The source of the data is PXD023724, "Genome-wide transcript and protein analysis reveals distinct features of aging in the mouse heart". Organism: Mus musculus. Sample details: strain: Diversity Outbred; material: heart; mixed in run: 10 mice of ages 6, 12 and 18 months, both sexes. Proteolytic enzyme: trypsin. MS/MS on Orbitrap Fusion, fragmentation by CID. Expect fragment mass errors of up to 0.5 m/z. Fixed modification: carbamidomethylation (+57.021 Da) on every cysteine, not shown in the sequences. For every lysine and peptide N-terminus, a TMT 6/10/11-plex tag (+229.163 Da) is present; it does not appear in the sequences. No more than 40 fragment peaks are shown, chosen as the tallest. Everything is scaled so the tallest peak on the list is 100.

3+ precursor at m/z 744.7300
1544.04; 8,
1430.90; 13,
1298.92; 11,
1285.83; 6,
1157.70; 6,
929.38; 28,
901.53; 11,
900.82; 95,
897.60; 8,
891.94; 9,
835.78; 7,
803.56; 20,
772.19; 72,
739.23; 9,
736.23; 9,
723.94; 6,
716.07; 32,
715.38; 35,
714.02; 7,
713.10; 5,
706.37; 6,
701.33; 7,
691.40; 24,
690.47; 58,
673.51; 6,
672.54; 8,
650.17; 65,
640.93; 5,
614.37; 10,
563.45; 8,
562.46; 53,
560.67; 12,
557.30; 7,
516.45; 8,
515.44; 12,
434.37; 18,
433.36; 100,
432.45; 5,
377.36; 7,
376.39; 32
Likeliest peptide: VSVPEEELDAMLQEGK
Confidence: very high, 99%
Runners-up: none in contention
Modifications: only the fixed ones; Molecular formula: C91[13C]8H164N20[15N]2O33S; Backbone bonds with an ion: 9 of 15; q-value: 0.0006; Protein match: Myosin regulatory light chain 2, atrial isoform (Myl7, Q9QVP4); Position in protein: 67-82; Taxon: Mus musculus
Identified fragments:
y1: 376.39
y1 iso1: 377.36
y2: 433.36
y2 iso1: 434.37
b3: 515.44
y8^2: 560.67
y3: 562.46
y3 iso1: 563.45
b9^2: 614.37
b10-18^2: 640.93
b10^2: 650.17
y4-18: 672.54
y4: 690.47
y4 iso1: 691.40
b11-18^2: 706.37
b11^2: 715.38
precursor-18^3: 739.23
b12^2: 772.19
y5: 803.56
b14-18^2 or b14-17^2: 891.94
b14^2: 900.82
b15^2: 929.38
b10: 1298.92